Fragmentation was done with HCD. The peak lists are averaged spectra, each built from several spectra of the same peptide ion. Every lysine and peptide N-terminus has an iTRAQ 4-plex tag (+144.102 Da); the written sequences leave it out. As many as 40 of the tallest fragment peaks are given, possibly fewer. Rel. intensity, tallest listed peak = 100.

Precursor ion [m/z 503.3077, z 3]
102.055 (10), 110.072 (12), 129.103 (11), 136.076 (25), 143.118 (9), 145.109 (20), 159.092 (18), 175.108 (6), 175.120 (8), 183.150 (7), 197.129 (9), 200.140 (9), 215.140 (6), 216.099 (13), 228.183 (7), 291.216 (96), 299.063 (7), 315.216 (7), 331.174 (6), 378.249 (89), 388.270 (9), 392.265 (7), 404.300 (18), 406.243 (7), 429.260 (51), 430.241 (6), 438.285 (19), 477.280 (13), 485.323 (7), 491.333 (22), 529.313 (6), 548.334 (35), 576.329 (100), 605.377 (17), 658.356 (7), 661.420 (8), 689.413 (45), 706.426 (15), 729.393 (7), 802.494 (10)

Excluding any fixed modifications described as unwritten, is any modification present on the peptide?
None.

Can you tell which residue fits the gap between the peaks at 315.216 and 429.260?
Difference 114.044, in line with asparagine (N) (residue mass 114.043).

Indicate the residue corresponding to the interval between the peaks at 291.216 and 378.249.
The two peaks differ by 87.033; this matches serine (S), residue mass 87.032.

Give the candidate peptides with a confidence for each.
GINFLLTNISK (0.99)

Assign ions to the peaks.
y1: 291.216
y2: 378.249
y3: 491.333
y4: 605.377
y5: 706.426
b2: 315.216
b3: 429.260
b4: 576.329
b5: 689.413
b6: 802.494
a4: 548.334
a5: 661.420
LT-H2O internal: 197.129
LT internal: 215.140
TN internal: 216.099
tag ion: 145.109

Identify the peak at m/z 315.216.
That's b2 at m/z 315.216, in other words the first 2 residues (GI), charge 1+.

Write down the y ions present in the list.
y1, y2, y3, y4 and y5.